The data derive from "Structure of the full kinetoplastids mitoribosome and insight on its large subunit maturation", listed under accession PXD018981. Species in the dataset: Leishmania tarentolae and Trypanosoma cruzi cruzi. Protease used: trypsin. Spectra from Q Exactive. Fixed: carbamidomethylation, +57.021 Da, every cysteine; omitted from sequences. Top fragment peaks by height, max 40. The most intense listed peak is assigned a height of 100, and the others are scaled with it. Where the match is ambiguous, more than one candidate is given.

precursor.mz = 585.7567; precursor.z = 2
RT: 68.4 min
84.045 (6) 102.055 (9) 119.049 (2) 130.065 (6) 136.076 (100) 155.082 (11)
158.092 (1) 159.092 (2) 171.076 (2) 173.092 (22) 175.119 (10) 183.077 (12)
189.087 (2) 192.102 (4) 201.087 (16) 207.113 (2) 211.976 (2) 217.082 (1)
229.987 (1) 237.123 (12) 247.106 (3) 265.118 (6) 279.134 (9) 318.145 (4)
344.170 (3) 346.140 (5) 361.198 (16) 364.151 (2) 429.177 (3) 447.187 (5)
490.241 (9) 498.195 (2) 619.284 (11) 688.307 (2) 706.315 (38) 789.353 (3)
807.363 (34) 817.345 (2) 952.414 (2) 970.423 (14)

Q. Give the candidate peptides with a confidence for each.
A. EAYTSEEWR
P(correct): 99%

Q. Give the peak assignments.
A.
y1 175.119
y2 361.198
y3 490.241
y4 619.284
y5 706.315
y6 807.363
y7 970.423
b2 201.087
b3 364.151
y1-NH3 158.092
y2-NH3 344.170
y5-H2O 688.307
y6-H2O 789.353
y7-H2O 952.414
b2-H2O 183.077
b3-H2O 346.140
b4-H2O 447.187
a1 102.055
a2 173.092
internal TS-H2O 171.076
internal TS 189.087
internal SE 217.082
internal YT-CO 237.123
internal YT-H2O 247.106
internal YT 265.118
immonium E-H2O 84.045
immonium Y 136.076
immonium W 159.092

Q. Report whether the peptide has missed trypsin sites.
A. No missed cleavages.

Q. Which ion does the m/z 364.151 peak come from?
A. m/z 364.151 = b3; the first 3 residues (EAY), charge 1+.